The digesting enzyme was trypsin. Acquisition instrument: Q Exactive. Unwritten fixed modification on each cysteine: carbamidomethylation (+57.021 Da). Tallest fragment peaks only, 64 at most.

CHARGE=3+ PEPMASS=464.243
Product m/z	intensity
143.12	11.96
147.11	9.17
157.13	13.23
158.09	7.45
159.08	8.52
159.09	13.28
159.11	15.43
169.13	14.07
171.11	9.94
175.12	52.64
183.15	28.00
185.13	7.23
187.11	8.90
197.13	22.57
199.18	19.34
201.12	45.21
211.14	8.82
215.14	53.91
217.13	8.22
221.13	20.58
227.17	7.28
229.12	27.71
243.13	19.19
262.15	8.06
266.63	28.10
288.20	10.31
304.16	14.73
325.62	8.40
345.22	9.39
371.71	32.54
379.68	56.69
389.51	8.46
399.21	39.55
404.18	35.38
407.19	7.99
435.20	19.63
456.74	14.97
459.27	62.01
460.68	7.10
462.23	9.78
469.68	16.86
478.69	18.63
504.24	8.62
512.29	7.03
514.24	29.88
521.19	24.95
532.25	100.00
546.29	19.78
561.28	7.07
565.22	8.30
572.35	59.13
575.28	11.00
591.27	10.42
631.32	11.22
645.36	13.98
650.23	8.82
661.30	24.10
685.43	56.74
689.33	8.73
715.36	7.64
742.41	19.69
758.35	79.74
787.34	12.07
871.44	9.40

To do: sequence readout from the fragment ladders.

A precursor at m/z 464.243 with charge 3+ means a neutral mass of 1389.707 Da.

Start at 19.018 (water plus a proton) and follow the y series from the C-terminus:
y1 175.12: +156.10 = R
y2 262.15: +87.03 = S
y3 399.21: +137.06 = H
y4 514.24: +115.03 = D
y5 661.30: +147.06 = F
y6 758.35: +97.05 = P
y7 871.44: +113.09 = L/I
Between the last y ion and the whole peptide (MH+): 519.27 = a gap that this step does not resolve

Sequence with mass gaps: [519.27 Da]LPFDHSR. L = Leu or Ile.

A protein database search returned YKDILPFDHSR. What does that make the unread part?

519.27: YKDI, 519.269 by calculation
The whole peptide comes to 1389.704 Da, against 1389.707 measured.

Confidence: 99%
Fragment ions: y1 (175.12); y2 (262.15); y3 (399.21); y4 (514.24); y5 (661.30); y6 (758.35); y6^2 (379.68); y7 (871.44); b3 (407.19); y1-NH3 (158.09)